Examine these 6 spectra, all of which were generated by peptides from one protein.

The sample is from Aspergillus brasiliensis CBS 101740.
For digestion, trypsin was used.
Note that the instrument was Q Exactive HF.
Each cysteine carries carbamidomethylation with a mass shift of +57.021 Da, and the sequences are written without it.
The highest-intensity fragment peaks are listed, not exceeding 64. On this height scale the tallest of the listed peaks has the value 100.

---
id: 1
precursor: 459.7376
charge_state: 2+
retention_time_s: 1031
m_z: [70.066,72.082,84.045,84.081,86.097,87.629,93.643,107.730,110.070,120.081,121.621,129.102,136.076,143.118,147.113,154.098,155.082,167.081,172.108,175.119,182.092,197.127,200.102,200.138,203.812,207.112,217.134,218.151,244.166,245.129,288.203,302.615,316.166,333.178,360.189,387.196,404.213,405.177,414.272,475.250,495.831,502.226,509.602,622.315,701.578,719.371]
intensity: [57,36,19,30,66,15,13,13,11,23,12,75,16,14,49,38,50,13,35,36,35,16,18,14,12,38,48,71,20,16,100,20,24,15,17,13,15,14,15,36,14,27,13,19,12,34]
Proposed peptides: {"QAPFAADAK": "almost certain"}
Assigned peaks:
147.113,y1
218.151,y2
333.178,y3
404.213,y4
475.250,y5
622.315,y6
719.371,y7
360.189,y7^2+
200.102,b2
129.102,y1-18
200.138,y2-18
387.196,y8-17^2+
182.092,b2-18
172.108,a2
316.166,int APF
405.177,int FAAD
502.226,int PFAAD
70.066,immonium P
84.045,immonium Q-17
84.081,immonium K-17
120.081,immonium F

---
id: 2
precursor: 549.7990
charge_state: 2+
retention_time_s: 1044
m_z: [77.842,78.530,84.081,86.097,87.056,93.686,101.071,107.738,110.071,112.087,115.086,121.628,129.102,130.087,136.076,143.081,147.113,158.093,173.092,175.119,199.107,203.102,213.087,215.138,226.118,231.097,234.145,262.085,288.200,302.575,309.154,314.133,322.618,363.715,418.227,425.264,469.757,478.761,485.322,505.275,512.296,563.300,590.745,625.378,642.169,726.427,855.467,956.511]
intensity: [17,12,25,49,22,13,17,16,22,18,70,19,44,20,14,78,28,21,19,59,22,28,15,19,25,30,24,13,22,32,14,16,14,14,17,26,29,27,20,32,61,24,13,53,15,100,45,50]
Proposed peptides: {"AATETLSHLR": "almost certain"}
Assigned peaks:
175.119,y1
288.200,y2
425.264,y3
512.296,y4
625.378,y5
726.427,y6
363.715,y6^2+
855.467,y7
956.511,y8
478.761,y8^2+
143.081,b2
158.093,y1-17
469.757,y8-18^2+
505.275,y9-18^2+
226.118,b3-18
115.086,a2
173.092,int AT
203.102,int TE-28
213.087,int TE-18
215.138,int TL
231.097,int TE
86.097,immonium L/I
110.071,immonium H
112.087,immonium R-17

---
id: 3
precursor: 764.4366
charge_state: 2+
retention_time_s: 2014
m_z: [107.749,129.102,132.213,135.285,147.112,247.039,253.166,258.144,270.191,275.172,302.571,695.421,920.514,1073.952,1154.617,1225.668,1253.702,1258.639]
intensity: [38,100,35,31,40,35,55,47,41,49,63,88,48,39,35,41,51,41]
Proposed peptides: {"LRPLSQPQFSVQK": "almost certain"}
Assigned peaks:
147.112,y1
275.172,y2
270.191,b2
695.421,b6
920.514,b8
1154.617,b10
1253.702,b11
129.102,y1-18
258.144,y2-17
253.166,b2-17

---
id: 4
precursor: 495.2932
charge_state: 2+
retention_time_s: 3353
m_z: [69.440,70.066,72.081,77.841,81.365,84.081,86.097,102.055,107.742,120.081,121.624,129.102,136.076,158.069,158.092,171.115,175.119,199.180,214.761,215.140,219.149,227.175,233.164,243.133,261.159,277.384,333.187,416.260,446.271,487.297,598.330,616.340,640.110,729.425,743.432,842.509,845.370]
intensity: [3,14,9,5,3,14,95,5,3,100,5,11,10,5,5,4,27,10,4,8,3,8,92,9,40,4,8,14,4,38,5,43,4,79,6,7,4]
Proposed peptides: {"FLLEAGLAR": "almost certain"}
Assigned peaks:
175.119,y1
416.260,y4
487.297,y5
616.340,y6
729.425,y7
842.509,y8
261.159,b2
158.092,y1-17
598.330,y6-18
233.164,a2
199.180,int LL-28
215.140,int LE-28
227.175,int LL
243.133,int LE
86.097,immonium L/I
102.055,immonium E
120.081,immonium F

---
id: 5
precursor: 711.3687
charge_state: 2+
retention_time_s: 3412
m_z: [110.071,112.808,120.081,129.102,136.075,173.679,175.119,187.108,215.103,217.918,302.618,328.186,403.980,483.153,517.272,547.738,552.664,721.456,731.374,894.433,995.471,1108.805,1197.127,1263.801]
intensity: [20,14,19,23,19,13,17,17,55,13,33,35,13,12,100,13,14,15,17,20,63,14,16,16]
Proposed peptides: {"DVIVTYVDPTSGR": "almost certain"}
Assigned peaks:
175.119,y1
517.272,y5
731.374,y7
894.433,y8
995.471,y9
215.103,b2
328.186,b3
187.108,a2
136.075,immonium Y

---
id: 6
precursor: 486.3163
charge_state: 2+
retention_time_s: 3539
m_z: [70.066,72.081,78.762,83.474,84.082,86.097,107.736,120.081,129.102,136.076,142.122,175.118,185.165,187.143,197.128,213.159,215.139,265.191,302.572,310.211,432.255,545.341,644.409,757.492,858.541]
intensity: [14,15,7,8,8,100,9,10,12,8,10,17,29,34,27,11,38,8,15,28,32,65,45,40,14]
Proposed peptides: {"LTLVLSGIR": "almost certain"}
Assigned peaks:
175.118,y1
432.255,y4
545.341,y5
644.409,y6
757.492,y7
858.541,y8
215.139,b2
197.128,b2-18
310.211,b3-18
187.143,a2
185.165,int LV-28
213.159,int LV
72.081,immonium V
86.097,immonium L/I

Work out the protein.
Probable endonuclease LCL3 (ASPBRDRAFT_124683, A0A1L9ULF2).

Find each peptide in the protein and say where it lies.
FLLEAGLAR (268-276), QAPFAADAK (361-369), LTLVLSGIR (511-519), DVIVTYVDPTSGR (652-664), LRPLSQPQFSVQK (750-762), AATETLSHLR (852-861).

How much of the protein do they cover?
A total of 63 of 883 residues (7%).